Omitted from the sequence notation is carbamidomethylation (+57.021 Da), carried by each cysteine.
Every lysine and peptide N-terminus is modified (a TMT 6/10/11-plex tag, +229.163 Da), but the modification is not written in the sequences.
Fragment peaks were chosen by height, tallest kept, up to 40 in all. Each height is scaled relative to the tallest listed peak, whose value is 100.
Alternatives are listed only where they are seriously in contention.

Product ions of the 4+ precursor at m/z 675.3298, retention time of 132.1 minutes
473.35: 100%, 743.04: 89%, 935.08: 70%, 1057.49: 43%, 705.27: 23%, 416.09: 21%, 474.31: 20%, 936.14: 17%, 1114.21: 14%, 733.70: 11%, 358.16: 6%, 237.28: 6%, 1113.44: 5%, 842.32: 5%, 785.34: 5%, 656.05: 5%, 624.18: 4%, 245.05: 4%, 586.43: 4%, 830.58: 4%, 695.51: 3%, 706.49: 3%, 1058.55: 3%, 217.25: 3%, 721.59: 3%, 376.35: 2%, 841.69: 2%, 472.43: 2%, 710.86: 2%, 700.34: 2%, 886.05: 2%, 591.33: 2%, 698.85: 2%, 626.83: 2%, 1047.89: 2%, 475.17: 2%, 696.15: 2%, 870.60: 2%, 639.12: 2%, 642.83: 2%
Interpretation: CLS(ph)DPGPHPEPGEGEPFIPK
Certainty: 90%
PTMs: phosphorylation on S3
Formula: C112[13C]8H183N26[15N]2O38PS
Calculated monoisotopic mass: 2697.2916 Da
Bond coverage: 6 of 19
Source protein: Sodium/hydrogen exchanger 1 (Slc9a1, Q61165)
Position in protein: 799-818
Protein's organism: Mus musculus
Measured neutral mass: 2697.290 Da
Labelled peaks: 376.35: y1+, 473.35: y2+, 237.28: y2++, 586.43: y3+, 733.70: y4+, 830.58: y5+, 416.09: y5++, 785.34: b4+, 935.08: b15++, 886.05: b15-H3PO4++, 474.31: y2+ iso1

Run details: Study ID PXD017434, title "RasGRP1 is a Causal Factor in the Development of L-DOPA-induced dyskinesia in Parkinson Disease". Sample species: Mus musculus. Sample conditions: material: striatum; treatment: L-DOPA; extract: phosphopeptide enrichment (Fe-NTA). The proteins were cleaved with trypsin. These are CID spectra acquired on Orbitrap Fusion. The fragment scans are low resolution (about ±0.5 m/z).